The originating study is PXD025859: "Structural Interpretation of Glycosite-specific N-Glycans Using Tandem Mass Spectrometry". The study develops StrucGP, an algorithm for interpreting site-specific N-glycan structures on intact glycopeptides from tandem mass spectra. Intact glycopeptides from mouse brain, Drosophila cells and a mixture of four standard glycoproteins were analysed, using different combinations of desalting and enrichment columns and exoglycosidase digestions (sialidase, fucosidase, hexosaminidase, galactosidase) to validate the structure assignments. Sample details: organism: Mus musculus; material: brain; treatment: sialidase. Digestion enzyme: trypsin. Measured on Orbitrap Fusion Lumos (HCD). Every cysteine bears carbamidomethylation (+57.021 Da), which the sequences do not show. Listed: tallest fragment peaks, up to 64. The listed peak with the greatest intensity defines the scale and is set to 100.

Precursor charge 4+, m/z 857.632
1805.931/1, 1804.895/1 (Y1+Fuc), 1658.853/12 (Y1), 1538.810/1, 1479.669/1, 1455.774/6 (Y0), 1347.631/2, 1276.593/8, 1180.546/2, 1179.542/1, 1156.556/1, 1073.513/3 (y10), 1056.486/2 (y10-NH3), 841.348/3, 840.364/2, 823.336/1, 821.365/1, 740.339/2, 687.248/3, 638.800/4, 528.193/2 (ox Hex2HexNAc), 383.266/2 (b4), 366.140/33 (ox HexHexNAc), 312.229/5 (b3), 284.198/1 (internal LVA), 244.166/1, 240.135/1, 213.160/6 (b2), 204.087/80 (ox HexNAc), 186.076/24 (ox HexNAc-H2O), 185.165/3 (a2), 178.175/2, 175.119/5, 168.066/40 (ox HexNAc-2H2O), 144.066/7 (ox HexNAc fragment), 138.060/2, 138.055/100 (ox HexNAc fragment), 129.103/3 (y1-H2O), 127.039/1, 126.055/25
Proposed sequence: VLVAPPSEEANTTK carrying about 1972 Da of N-glycan of unsettled composition
Conf.: very likely, 90%
Neutral mass: 3426.499 Da